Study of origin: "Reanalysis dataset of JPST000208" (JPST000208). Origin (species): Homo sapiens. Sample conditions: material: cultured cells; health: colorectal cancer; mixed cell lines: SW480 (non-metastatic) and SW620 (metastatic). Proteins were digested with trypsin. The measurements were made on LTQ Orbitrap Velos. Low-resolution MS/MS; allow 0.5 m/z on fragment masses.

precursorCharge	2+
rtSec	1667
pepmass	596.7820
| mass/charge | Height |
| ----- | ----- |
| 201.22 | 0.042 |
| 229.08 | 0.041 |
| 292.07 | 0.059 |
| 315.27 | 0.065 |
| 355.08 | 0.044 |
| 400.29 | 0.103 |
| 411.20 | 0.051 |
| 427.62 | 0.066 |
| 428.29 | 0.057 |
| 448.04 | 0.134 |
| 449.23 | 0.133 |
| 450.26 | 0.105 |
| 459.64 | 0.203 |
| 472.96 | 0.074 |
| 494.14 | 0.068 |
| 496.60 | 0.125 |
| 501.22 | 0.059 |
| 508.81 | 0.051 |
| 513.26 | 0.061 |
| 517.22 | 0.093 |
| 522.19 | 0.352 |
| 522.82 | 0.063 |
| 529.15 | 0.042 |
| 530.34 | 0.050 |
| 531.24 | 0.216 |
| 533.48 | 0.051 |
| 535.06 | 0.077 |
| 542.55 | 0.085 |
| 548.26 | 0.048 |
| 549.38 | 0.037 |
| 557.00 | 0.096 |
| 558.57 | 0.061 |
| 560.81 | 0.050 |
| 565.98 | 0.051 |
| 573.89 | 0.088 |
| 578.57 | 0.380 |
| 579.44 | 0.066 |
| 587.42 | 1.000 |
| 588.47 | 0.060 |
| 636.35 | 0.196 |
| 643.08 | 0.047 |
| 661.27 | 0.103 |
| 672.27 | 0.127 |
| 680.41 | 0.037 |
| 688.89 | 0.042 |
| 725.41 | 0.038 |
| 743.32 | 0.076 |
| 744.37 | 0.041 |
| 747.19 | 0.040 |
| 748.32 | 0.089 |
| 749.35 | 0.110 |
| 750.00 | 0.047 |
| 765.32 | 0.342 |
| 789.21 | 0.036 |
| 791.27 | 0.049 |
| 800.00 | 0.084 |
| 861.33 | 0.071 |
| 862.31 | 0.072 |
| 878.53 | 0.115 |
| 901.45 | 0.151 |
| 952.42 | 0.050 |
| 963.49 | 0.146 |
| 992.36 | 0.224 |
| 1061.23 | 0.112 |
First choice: AENLEDKTC[Carbamidomethyl]I, probability 99%
Modifications: carbamidomethylation on C9
Molecular formula: C48H81N13O20S
Calculated mass: 1191.5442 Da
Error: +4.4 ppm
Explained intensity: 52%
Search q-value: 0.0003
Organism: Homo sapiens
Order not shown by the fragments: A1-E2, K7-T8
Fragment assignments: 201.22 -> b2 | 292.07 -> y2 | 315.27 -> b3 | 400.29 -> a4 | 411.20 -> b4-NH3 | 428.29 -> b4 | 496.60 -> y8(2+) | 522.19 -> b9-H2O(2+) | 531.24 -> b9(2+) | 557.00 -> b5 | 587.42 -> p-H2O(2+) | 636.35 -> y5 | 672.27 -> b6 | 748.32 -> y6-NH3 | 765.32 -> y6 | 861.33 -> y7-NH3 | 878.53 -> y7 | 901.45 -> b8 | 992.36 -> y8 | 1061.23 -> b9